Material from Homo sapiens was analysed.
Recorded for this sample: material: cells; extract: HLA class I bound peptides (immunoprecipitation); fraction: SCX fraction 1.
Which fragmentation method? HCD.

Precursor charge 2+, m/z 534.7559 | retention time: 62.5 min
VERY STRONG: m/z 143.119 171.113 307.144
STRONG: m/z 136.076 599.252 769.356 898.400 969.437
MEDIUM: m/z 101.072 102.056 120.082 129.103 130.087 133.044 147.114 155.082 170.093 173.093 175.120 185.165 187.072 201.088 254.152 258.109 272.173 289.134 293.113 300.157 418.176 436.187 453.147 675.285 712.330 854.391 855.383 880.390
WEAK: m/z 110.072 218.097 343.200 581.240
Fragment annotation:
147.11 y1 +K
307.14 y2 +C(cam)
436.19 y3 +E
599.25 y4 +Y
712.33 y5 +I
769.36 y6 +G
898.40 y7 +E
969.44 y8 +A
171.11 b2 +VA
300.16 b3 +E
129.10 y1-H2O
130.09 y1-NH3
289.13 y2-H2O
418.18 y3-H2O
581.24 y4-H2O
880.39 y7-H2O
143.12 a2
173.09 int AE-CO
187.07 int EG
201.09 int AE
258.11 int AEG
293.11 int YE
453.15 int YEC(cam)
102.06 immonium E
133.04 immonium C(cam)
136.08 immonium Y
Putative IDs:
1) VAEGIYEC(cam)K (99%)
Formula: C46H73N11O16S
Calculated mass: 1067.4957 Da
Precursor error: +1.4 ppm
Organism: Homo sapiens
Measured neutral mass: 1067.497 Da